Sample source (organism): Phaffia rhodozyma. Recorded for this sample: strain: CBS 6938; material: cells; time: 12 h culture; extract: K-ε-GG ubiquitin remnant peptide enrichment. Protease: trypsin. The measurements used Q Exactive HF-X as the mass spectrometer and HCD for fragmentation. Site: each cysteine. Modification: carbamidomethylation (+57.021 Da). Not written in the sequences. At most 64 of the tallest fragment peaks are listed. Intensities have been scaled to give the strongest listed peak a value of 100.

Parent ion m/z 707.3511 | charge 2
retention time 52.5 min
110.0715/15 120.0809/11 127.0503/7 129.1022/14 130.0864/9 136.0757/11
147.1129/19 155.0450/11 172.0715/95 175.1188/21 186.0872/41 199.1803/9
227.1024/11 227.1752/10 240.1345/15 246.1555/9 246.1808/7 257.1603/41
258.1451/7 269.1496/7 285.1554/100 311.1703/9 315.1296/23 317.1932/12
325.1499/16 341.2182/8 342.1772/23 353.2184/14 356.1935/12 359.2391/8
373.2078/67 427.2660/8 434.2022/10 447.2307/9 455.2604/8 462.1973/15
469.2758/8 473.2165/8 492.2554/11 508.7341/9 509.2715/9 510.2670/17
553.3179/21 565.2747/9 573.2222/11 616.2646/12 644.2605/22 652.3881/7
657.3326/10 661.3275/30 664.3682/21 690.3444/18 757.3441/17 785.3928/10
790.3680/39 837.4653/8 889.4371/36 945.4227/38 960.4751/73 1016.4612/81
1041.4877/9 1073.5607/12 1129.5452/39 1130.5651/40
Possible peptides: {"GNILACQFHPEK": "99%"}
Mods: only the fixed ones; Chemical formula: C62H96N18O18S; Mass error: +0.4 ppm; Share of listed intensity explained: 51%; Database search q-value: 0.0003; Order not fixed by the main ion series: G1-N2, P10-E11
Identified fragments: 147.11 y1, 373.21 y3, 510.27 y4, 657.33 y5, 785.39 y6, 945.42 y7, 473.22 y7++, 1016.46 y8, 508.73 y8++, 1129.55 y9, 565.27 y9++, 172.07 b2, 285.16 b3, 469.28 b5, 1041.49 b9, 129.10 y1-H2O, 130.09 y1-NH3, 258.15 y2-H2O, 492.26 y4-H2O, 155.05 b2-NH3, 257.16 a3, 199.18 IL-CO internal, 227.10 PE internal, 227.18 IL internal, 341.22 NIL internal, 573.22 CQFH internal, 110.07 imm(H), 120.08 imm(F)
Apparently also in the isolation window: ANVGIAVEGATDAAR, charge 2, m/z 707.87; its peaks: 175.12 y1, 186.09 b2, 246.16 y2, 317.19 y3, 342.18 b4, 455.26 b5, 661.33 y7, 790.37 y8, 889.44 y9, 960.48 y10, 1073.56 y11